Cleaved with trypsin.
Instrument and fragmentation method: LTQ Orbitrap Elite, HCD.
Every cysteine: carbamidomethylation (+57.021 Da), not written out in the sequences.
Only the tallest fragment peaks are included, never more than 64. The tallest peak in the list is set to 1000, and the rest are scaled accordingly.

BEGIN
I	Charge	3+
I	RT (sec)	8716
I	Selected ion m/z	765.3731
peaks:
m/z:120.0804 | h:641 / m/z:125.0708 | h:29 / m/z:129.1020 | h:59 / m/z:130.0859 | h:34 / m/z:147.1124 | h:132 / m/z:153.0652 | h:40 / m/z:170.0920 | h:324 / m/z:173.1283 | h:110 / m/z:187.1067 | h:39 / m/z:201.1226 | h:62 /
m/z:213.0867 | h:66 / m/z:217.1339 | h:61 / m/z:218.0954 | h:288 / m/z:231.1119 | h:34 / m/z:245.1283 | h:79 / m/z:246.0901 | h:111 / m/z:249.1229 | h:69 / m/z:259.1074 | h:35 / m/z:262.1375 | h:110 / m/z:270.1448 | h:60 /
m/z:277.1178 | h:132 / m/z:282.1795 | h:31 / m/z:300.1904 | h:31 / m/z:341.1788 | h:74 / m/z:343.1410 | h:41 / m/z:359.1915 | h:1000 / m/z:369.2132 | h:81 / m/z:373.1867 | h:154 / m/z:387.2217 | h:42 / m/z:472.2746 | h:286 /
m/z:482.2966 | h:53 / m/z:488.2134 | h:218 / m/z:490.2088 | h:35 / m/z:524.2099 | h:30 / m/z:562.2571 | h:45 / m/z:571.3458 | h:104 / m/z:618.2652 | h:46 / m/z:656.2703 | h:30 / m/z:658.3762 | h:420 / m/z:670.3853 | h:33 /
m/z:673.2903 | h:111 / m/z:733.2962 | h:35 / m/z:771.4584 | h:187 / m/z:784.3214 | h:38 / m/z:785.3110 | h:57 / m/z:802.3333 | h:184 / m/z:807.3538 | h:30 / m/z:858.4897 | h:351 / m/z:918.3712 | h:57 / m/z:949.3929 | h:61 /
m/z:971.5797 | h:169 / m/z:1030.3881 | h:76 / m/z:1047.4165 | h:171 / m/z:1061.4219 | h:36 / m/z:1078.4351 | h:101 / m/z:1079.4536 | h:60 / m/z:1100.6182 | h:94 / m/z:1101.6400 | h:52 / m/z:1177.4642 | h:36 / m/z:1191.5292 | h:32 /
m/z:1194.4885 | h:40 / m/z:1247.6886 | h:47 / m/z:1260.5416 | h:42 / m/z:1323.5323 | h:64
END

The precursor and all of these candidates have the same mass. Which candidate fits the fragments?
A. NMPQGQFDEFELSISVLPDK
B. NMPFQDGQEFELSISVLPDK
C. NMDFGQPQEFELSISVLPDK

B - NMPFQDGQEFELSISVLPDK. For the b and y ions, the match counts are 18 for A, 20 for B and 16 for C.

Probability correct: 0.99
Assigned peaks: y1+ +K at 147.1124; y2+ +D at 262.1375; y3+ +P at 359.1915; y4+ +L at 472.2746; y5+ +V at 571.3458; y6+ +S at 658.3762; y7+ +I at 771.4584; y8+ +S at 858.4897; y9+ +L at 971.5797; y10+ +E at 1100.6182; y11+ +F at 1247.6886; b2+ +NM at 246.0901; b3+ +P at 343.1410; b4+ +F at 490.2088; b5+ +Q at 618.2652; b6+ +D at 733.2962; b8+ +GQ at 918.3712; b9+ +E at 1047.4165; b10+ +F at 1194.4885; b11+ +E at 1323.5323; y1-H2O+ at 129.1020; y1-NH3+ at 130.0859; y3-H2O+ at 341.1788; b9-NH3+ at 1030.3881; b10-NH3+ at 1177.4642; a2+ at 218.0954; internal LS-CO at 173.1283; internal SV at 187.1067; internal LS at 201.1226; internal PD at 213.0867; internal PF-CO at 217.1339; internal PF at 245.1283; internal EF-CO at 249.1229; internal EF-H2O at 259.1074; internal EF at 277.1178; internal ISV-H2O at 282.1795; internal ISV at 300.1904; internal PFQ at 373.1867; internal SISV at 387.2217; internal PFQD at 488.2134; internal PFQDGQ at 673.2903; immonium F at 120.0804